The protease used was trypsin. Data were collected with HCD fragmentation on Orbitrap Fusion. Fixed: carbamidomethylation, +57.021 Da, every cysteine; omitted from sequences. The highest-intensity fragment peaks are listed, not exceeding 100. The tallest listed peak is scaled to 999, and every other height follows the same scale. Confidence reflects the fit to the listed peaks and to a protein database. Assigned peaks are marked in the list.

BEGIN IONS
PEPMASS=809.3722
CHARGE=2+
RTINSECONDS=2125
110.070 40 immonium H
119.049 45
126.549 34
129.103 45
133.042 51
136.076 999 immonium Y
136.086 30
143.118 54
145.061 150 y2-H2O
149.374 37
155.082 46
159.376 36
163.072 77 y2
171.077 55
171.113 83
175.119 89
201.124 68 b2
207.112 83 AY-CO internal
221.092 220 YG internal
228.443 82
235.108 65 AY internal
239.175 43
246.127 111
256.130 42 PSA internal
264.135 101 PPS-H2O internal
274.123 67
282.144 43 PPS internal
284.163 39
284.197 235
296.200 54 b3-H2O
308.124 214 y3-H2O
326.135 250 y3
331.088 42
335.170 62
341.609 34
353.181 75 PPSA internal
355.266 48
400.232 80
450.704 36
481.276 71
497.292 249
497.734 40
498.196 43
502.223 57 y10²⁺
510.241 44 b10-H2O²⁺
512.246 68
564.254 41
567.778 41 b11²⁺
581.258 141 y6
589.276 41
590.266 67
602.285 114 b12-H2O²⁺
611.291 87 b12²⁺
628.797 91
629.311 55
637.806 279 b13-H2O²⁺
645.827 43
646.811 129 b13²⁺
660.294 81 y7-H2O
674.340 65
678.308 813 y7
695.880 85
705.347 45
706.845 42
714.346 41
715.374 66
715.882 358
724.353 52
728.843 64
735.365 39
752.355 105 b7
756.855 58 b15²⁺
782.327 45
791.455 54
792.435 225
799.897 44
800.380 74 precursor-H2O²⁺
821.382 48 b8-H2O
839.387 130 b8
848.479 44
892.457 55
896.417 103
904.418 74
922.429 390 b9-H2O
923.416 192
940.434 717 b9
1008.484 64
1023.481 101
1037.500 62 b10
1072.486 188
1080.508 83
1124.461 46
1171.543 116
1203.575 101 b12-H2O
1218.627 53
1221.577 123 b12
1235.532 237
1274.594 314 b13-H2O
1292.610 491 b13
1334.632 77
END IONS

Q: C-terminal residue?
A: S, that is, serine.

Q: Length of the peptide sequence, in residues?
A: 16 amino acid residues.

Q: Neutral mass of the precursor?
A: Neutral mass: 1616.730 Da; formula: (m/z − 1.00728) × 2.

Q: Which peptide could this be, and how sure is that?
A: LSLEGDHSTPPSAYGS
Est. probability: 0.99

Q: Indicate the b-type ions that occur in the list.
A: b2, b7, b8, b9, b10, b11, b12, b13 and b15.

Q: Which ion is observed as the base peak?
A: You are looking at immonium Y at m/z 136.076, which corresponds to the immonium ion of tyrosine.

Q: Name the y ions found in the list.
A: y2, y3, y6, y7 and y10.

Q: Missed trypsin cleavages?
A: The peptide contains none.